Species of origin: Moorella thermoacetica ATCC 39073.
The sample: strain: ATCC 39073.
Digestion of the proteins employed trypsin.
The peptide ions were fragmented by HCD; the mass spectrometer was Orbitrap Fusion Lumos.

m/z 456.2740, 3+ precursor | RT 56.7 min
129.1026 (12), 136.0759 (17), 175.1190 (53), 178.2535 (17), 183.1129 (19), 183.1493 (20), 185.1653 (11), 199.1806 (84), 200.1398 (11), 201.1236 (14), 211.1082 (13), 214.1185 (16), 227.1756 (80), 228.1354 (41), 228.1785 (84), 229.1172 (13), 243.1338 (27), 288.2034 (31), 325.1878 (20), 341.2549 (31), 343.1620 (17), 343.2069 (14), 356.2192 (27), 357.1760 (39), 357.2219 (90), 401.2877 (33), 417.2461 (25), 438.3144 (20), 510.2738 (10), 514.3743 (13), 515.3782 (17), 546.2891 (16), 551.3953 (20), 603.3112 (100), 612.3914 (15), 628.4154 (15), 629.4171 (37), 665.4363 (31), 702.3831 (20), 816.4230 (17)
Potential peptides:
#1 KLVPINVGELER	very strong
Formula: C61H107N17O18
Theoretical neutral mass: 1365.7980 Da
Error: +1.6 ppm
Explained intensity: 30%
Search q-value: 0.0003
Stretches of unproven order: K1-V3, L10-E11
Assigned peaks: {"175.12": "y1+", "325.19": "internal-PIN", "341.25": "b3+", "417.25": "y3+", "438.31": "b4+", "546.29": "y4+", "551.40": "b5+", "603.31": "y5+", "665.44": "b6+", "702.38": "y6+", "816.42": "y7+"}